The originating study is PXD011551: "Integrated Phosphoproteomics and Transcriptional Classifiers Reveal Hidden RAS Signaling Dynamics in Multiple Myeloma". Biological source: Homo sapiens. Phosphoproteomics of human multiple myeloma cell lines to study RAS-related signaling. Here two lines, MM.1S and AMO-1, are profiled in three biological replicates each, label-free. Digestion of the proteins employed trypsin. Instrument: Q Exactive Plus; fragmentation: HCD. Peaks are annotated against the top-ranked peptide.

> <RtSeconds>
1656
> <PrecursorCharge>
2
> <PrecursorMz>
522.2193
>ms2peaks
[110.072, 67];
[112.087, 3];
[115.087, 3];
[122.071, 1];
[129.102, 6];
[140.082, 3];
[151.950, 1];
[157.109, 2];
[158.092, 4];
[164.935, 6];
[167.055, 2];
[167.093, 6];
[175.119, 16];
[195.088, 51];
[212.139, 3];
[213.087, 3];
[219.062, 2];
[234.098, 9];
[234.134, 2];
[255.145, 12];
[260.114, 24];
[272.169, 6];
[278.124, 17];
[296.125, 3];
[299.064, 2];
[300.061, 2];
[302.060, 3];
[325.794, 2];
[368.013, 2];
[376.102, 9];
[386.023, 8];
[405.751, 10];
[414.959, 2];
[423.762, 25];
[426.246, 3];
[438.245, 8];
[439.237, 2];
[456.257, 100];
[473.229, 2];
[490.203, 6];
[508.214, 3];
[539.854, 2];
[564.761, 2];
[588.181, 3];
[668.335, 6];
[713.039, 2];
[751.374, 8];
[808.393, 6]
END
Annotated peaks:
- 110.072: Imm-H
- 112.087: Imm-R-NH3
- 157.109: y1-H2O
- 158.092: y1-NH3
- 167.093: a2
- 175.119: y1
- 195.088: b2
- 213.087: internal-PD
- 255.145: y2-NH3
- 272.169: y2
- 278.124: b3-H3PO4
- 376.102: b3
- 438.245: y4-H2O
- 456.257: y4
- 473.229: prec-H3PO4(2+)
- 490.203: b5-H3PO4
- 588.181: b5
- 668.335: y6
- 751.374: y7-H3PO4
- 808.393: y8-H3PO4
Putative peptide: HGT(ph)PDPSPR (99%)
PTMs: phosphorylation on T3
Chemical formula: C40H63N14O17P
Theoretical neutral mass: 1042.4233 Da
Explained intensity: 71%
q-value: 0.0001
Protein's organism: Homo sapiens
Residues whose order the peaks leave open: H1-G2, P4-D5, P6-S7